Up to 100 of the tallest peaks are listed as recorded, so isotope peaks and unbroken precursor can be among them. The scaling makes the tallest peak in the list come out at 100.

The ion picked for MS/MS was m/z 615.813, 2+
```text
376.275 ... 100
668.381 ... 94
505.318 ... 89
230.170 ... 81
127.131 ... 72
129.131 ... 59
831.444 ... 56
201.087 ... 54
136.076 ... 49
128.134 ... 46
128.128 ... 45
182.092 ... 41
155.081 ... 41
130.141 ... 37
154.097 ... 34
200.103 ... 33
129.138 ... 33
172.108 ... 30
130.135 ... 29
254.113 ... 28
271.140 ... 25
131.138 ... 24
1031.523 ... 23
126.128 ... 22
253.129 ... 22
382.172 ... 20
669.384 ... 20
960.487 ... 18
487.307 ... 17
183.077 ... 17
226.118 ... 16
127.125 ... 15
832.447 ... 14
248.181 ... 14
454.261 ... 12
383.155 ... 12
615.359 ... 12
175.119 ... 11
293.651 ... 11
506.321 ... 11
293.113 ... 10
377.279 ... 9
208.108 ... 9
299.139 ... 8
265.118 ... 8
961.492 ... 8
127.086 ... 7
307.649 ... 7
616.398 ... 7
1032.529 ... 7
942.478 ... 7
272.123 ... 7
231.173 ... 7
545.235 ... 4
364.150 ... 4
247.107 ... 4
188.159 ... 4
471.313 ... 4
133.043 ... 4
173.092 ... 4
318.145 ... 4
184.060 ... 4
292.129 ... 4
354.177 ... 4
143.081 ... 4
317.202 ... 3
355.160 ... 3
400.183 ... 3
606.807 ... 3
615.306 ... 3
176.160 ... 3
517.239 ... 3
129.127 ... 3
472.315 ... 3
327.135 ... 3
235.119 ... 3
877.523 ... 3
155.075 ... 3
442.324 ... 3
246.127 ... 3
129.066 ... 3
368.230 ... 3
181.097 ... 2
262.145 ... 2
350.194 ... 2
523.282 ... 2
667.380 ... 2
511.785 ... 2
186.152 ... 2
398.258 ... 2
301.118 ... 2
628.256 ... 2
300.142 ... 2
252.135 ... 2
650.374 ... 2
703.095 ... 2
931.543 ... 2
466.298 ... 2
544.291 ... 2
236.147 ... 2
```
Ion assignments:
376.275: y1
505.318: y2
668.381: y3
831.444: y4
960.487: y5
1031.523: y6
200.103: b2
271.140: b3
400.183: b4
487.307: y2-18
650.374: y3-18
942.478: y5-18
182.092: b2-18
183.077: b2-17
253.129: b3-18
254.113: b3-17
382.172: b4-18
383.155: b4-17
545.235: b5-18
172.108: a2
606.807: parent-18^2+
143.081: internal-AA
173.092: internal-AE-28
201.087: internal-AE
265.118: internal-EY-28
272.123: internal-AAE
293.113: internal-EY
299.139: internal-YY-28
327.135: internal-YY
364.150: internal-AEY
136.076: imm. Y
230.170: cleaved tag
126.128: reporter
127.125: reporter
127.131: reporter
128.128: reporter
128.134: reporter
129.127: reporter
129.131: reporter
129.138: reporter
130.135: reporter
130.141: reporter
131.138: reporter
231.173: cleaved tag 13C
300.142: internal-YY-28 13C
377.279: y1 13C
506.321: y2 13C
669.384: y3 13C
832.447: y4 13C
961.492: y5 13C
1032.529: y6 13C
Peptide candidates:
  QAAEYYEK[TMT6plex] | 0.99
Mods: a TMT 6/10/11-plex tag on K8 | Molecular formula: C53[13C]4H84N11[15N]O18 | Monoisotopic mass: 1229.6131 Da | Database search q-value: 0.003 | Source protein: Interferon-induced protein with tetratricopeptide repeats 5 (IFIT5, Q13325) | Location: 453-460 | Neutral mass: 1229.611 Da | Order not shown by the fragments: Q1-A2

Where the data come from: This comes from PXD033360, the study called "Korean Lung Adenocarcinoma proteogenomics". Source organism: Homo sapiens. The sample: material: lung tissue; clinical group: never-smoker lung adenocarcinoma without EGFR or ALK alteration; extract: tryptic peptides, high-pH reversed-phase fraction, global proteome; fraction: 2. The sample was digested using trypsin. Mass spectrometer: Q Exactive. Fragmentation method: HCD.